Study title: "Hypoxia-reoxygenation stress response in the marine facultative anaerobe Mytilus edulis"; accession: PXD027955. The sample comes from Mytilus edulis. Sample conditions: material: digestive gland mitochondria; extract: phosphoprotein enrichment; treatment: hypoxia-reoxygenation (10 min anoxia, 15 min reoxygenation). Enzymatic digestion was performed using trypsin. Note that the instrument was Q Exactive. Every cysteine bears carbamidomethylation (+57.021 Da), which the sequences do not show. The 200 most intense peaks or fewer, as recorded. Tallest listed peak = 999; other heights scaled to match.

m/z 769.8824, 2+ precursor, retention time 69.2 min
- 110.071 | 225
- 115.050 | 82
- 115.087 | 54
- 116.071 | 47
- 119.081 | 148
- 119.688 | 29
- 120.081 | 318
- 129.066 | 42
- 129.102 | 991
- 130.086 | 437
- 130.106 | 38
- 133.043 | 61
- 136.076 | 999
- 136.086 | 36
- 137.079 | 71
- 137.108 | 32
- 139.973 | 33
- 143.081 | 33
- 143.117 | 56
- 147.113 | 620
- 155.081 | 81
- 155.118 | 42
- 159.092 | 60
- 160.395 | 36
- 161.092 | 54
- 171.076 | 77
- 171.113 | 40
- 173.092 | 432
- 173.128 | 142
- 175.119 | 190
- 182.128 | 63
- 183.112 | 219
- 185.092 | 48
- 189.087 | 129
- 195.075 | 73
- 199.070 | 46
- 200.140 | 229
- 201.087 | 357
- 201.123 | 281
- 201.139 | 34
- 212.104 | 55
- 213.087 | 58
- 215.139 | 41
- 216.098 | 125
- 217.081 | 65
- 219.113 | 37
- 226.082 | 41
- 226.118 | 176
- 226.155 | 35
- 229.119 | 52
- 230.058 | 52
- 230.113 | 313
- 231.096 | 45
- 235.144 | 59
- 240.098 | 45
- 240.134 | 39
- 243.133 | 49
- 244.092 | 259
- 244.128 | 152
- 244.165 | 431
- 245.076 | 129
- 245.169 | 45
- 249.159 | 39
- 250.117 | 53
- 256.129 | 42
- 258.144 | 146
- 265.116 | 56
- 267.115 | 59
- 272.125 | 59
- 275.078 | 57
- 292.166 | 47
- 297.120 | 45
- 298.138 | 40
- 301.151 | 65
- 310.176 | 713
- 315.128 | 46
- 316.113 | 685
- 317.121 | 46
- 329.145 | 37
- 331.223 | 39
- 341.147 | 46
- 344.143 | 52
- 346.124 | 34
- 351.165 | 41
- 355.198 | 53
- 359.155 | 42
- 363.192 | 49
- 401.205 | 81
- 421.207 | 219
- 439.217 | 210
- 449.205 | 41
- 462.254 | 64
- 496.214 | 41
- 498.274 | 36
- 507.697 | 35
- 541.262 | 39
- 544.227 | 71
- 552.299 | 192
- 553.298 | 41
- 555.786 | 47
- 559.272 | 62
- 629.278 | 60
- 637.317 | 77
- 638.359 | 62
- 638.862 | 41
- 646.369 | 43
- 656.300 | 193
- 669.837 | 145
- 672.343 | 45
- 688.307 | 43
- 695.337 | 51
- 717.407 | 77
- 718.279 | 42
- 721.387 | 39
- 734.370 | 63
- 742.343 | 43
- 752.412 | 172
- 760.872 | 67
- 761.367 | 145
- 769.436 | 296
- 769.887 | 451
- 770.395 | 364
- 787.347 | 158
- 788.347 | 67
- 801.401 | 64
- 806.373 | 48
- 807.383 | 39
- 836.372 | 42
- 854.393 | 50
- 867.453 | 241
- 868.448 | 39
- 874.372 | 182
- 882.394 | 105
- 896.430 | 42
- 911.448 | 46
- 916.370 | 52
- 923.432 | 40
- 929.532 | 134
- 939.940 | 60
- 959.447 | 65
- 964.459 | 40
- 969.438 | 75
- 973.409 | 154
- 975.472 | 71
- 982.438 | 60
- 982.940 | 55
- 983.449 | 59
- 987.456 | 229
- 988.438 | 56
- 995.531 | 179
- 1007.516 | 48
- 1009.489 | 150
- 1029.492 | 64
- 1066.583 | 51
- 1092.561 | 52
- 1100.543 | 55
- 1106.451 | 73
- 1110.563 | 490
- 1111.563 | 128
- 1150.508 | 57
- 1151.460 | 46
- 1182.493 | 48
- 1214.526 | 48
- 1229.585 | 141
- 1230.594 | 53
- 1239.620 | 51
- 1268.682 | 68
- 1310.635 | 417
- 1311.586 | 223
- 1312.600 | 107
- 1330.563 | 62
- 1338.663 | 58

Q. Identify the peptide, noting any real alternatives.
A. AEDIDKDSIIEYK - 0.99

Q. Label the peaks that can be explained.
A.
129.102,y1-H2O
130.086,y1-NH3
130.106,y1-H2O iso1
136.076,Imm-Y
137.079,Imm-Y iso1
147.113,y1
173.092,a2
173.128,internal SI-CO
183.112,internal SI-H2O
201.087,b2
201.123,internal SI
215.139,internal IE-CO
217.081,internal ED-CO
229.119,internal DI
243.133,internal IE
244.128,internal DK
245.076,internal ED
292.166,y2-H2O
310.176,y2
316.113,b3
344.143,internal DID
359.155,internal DKD
421.207,y3-H2O
439.217,y3
498.274,y8(2+)
544.227,b5
552.299,y4
553.298,y4 iso1
555.786,y9(2+)
669.837,y11(2+)
688.307,b12-NH3(2+)
734.370,y12(2+)
752.412,y6
760.872,precursor-H2O(2+)
761.367,precursor-NH3(2+)
787.347,b7
788.347,b7 iso1
867.453,y7
868.448,y7 iso1
874.372,b8
969.438,b9-H2O
987.456,b9
995.531,y8
1092.561,y9-H2O
1100.543,b10
1110.563,y9
1111.563,y9 iso1
1229.585,b11
1230.594,b11 iso1
1338.663,y11

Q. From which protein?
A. CDH23 (MEDL_32299, A0A8S3SKB3), residues 1279 to 1291.

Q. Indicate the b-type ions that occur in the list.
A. b2, b3, b5, b7, b8, b9, b10 and b11.